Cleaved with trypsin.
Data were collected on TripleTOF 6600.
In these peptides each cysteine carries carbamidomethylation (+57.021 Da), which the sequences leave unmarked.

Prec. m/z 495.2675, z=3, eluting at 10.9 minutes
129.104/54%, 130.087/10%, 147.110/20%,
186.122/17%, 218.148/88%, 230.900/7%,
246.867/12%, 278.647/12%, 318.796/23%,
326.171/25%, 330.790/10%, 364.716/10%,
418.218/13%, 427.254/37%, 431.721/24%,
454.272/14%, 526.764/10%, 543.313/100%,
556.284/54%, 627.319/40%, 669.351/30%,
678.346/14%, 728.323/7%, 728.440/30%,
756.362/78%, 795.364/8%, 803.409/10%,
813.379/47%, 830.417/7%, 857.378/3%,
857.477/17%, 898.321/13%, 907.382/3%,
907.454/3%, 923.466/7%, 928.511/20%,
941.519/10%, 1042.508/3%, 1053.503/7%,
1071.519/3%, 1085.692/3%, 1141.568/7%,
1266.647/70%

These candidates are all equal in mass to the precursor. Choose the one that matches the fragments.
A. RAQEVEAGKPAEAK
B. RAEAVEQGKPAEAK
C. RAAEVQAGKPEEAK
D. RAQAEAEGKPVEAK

The answer is D. Ion types: b and y; matched: 3 for A, 3 for B, 3 for C and 13 for D.

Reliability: confident, 99%
What each peak is: 218.148 y2 +AK | 543.313 y5 +PVE | 728.440 y7 +GK | 364.716 y7++ | 857.477 y8 +E | 928.511 y9 +A | 556.284 b5 | 278.647 b5++ | 627.319 b6 +A | 756.362 b7 +E | 813.379 b8 +G | 1266.647 b12 | 669.351 b13++ +A | 129.104 y1-H2O | 130.087 y1-NH3 | 795.364 b8-H2O | 923.466 b9-H2O | 326.171 internal PVE